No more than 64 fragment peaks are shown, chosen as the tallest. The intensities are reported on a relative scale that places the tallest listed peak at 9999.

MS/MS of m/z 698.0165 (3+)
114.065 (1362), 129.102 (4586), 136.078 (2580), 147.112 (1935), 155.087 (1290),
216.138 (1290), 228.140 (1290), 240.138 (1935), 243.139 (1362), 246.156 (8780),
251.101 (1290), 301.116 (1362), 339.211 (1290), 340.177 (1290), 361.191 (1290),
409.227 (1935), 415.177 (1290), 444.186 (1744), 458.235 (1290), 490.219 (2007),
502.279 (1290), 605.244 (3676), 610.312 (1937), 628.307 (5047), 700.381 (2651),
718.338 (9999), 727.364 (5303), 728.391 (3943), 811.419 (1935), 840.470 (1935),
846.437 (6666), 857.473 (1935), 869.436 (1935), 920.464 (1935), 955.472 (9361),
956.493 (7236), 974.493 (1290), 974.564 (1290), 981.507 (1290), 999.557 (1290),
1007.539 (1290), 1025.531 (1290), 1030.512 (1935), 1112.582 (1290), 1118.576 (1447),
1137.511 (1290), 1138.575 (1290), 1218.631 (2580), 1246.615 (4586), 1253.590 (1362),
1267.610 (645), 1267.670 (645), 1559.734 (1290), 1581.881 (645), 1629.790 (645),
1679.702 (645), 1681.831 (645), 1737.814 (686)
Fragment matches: [(246.156, "y2"), (490.219, "y4"), (605.244, "y5"), (718.338, "y6"), (846.437, "y7"), (974.493, "y8"), (628.307, "b6"), (727.364, "b7"), (840.470, "b8"), (955.472, "b9"), (1246.615, "b11"), (956.493, "y8-H2O"), (136.078, "imm(Y)")]
Hits:
* RAEPSSVIDYQKIDEDAR (99%)
PTMs: none | Chemical formula: C88H142N26O33 | Calculated mass: 2091.0233 Da | Precursor error: +2.1 ppm | Matched intensity: 50% | Bond coverage: 10 of 17 | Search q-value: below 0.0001

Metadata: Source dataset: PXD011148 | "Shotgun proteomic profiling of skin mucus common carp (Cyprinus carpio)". Organism of origin: Cyprinus carpio. Peptides were produced with trypsin as the protease. Instrument: TripleTOF 5600.